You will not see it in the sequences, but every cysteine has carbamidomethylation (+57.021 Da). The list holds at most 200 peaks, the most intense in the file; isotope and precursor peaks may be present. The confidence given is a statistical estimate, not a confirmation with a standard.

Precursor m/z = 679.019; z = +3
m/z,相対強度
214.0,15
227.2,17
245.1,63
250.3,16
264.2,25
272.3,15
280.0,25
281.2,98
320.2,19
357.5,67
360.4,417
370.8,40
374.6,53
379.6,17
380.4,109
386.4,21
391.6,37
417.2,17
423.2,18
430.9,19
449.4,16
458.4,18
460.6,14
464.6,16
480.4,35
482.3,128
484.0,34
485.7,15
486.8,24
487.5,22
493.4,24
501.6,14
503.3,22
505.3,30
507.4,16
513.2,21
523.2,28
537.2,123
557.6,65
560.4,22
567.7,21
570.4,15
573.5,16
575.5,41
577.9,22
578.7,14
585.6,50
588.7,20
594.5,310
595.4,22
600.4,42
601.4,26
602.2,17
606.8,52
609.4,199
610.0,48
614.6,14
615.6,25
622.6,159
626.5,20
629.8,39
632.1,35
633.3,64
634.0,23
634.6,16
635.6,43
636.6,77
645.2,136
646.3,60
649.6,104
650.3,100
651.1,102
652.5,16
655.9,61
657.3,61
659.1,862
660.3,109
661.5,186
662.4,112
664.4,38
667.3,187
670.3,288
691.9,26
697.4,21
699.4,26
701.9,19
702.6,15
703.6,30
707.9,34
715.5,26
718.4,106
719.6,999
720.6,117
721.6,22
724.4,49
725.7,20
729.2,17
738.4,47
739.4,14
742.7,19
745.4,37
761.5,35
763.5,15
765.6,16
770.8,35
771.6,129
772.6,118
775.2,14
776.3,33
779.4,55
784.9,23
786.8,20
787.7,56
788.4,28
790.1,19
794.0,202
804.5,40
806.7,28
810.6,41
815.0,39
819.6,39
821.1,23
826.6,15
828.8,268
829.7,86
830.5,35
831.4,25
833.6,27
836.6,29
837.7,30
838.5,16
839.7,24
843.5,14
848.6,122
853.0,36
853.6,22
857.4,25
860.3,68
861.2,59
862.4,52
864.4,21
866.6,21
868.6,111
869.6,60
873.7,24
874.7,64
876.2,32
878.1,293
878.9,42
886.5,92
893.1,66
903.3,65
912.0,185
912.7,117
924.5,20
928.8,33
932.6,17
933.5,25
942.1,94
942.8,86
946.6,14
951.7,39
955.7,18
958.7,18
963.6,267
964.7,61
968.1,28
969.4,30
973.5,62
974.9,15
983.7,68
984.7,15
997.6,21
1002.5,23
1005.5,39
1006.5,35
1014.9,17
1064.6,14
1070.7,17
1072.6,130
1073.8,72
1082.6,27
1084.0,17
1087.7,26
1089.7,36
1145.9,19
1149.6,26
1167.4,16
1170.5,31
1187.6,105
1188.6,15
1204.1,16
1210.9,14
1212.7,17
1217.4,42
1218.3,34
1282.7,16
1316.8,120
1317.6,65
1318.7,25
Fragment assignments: y2 281.2, y3 380.4, y4 493.4, y5 622.6, y6 719.6, y6^2+ 360.4, y7 848.6, y8 963.6, y8^2+ 482.3, y10 1149.6, y14^2+ 794.0, y16^2+ 912.0, b7 771.6, b10 1072.6, b10^2+ 537.2, b11 1187.6, b11^2+ 594.5, b12 1316.8, b12^2+ 659.1, b15^2+ 828.8, b16^2+ 878.1, b17^2+ 942.1, b8-18 868.6, y6 iso1 720.6, y8 iso1 964.7, b11 iso1 1188.6, b12 iso1 1317.6
Suggested sequence: VLVHPPQDGEDEPELVQK[Label:13C(6)]
ID confidence: high
Modifications: a heavy SILAC label on K18
Calculated mass: 2034.0365 Da
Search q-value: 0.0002
Source protein: ATP-dependent Clp protease proteolytic subunit, mitochondrial (Clpp, O88696)
Position in protein: 240-257
Order taken from the database: V1-L2, V3-H4, P5-Q7, G9-E10

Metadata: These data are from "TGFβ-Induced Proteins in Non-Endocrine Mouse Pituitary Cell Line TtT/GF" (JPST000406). Organism: Mus musculus. Recorded for this sample: strain: TtT/GF; material: cultured cells; silac mix: vehicle (light) and SB431542 TGFβ receptor I inhibitor (heavy); fraction: fraction 4. Protein digestion was performed with trypsin. Instrument of acquisition: LTQ Orbitrap. Expect fragment mass errors of up to 0.5 m/z.